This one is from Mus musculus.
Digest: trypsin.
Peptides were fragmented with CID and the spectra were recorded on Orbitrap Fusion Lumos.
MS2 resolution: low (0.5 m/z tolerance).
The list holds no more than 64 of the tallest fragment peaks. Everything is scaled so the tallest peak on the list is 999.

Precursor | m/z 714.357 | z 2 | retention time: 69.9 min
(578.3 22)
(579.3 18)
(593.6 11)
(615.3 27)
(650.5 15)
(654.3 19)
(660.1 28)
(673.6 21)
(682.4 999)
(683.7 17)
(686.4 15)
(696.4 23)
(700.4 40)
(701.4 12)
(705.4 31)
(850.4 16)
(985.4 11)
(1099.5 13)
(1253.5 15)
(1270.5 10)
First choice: [+229.1629]-VNEEM[+15.9949]YIER
Probability correct: 90%
Elemental formula: C58[13C]4H99N14[15N]O21S
Bond coverage: 0 of 8
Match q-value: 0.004
Protein: Calcium-dependent secretion activator 1 (Cadps, Q80TJ1)
Neutral mass: 1426.699 Da
Annotation:
ion	m/z
p-H2O++	705.4